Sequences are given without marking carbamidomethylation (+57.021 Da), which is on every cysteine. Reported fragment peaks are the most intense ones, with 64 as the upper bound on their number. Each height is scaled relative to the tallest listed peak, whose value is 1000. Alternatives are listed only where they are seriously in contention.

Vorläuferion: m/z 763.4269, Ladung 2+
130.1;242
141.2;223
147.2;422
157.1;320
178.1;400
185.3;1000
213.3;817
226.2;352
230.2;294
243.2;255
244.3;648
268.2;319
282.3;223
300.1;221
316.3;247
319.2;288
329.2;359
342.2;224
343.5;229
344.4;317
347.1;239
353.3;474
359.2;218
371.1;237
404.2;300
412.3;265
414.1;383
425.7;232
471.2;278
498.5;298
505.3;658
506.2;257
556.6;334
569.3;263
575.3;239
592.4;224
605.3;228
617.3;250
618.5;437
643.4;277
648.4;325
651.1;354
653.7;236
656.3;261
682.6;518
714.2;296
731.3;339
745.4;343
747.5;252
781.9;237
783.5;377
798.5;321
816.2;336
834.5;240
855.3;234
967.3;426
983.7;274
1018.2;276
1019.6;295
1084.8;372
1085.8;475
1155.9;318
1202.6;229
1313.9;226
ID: VISAATEATPVEIPK (very high, 99%)
Mass error: -0.4 ppm | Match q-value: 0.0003 | Taxon: Deinococcus radiodurans | Measured neutral mass: 1524.839 Da | Order not fixed by the main ion series: S3-A4, E7-A8, P10-I13
Fragment annotation:
130.1;242 = y_1-NH3
141.2;223 = unknown
147.2;422 = y_1
157.1;320 = unknown
178.1;400 = unknown
185.3;1000 = a_2
213.3;817 = b_2
226.2;352 = y_2-H2O
230.2;294 = unknown
243.2;255 = unknown
244.3;648 = y_2
268.2;319 = unknown
282.3;223 = b_3-H2O
300.1;221 = unknown
316.3;247 = unknown
319.2;288 = unknown
329.2;359 = unknown
342.2;224 = unknown
343.5;229 = unknown
344.4;317 = unknown
347.1;239 = unknown
353.3;474 = b_4-H2O
359.2;218 = unknown
371.1;237 = unknown
404.2;300 = unknown
412.3;265 = unknown
414.1;383 = unknown
425.7;232 = unknown
471.2;278 = unknown
498.5;298 = unknown
505.3;658 = unknown
506.2;257 = unknown
556.6;334 = unknown
569.3;263 = unknown
575.3;239 = unknown
592.4;224 = unknown
605.3;228 = unknown
617.3;250 = unknown
618.5;437 = unknown
643.4;277 = unknown
648.4;325 = unknown
651.1;354 = unknown
653.7;236 = unknown
656.3;261 = unknown
682.6;518 = y_6
714.2;296 = y_14++
731.3;339 = unknown
745.4;343 = unknown
747.5;252 = unknown
781.9;237 = unknown
783.5;377 = y_7
798.5;321 = unknown
816.2;336 = unknown
834.5;240 = unknown
855.3;234 = unknown
967.3;426 = unknown
983.7;274 = y_9
1018.2;276 = unknown
1019.6;295 = unknown
1084.8;372 = y_10
1085.8;475 = unknown
1155.9;318 = y_11
1202.6;229 = unknown
1313.9;226 = y_13

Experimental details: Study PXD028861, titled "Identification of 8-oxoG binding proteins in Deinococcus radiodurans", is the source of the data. Source organism: Deinococcus radiodurans R1 = ATCC 13939 = DSM 20539. Sample conditions: strain: R1 (ATCC 13939); material: whole-cell lysate; genotype: wild type; treatment: 8-oxoG-modified RNA bait; medium: TGY; time: harvested at OD600 0.8; extract: RNA affinity pull-down eluate. Proteolytic enzyme: trypsin. Ion dissociation was performed by HCD. Fragment m/z values are accurate only to about 0.5.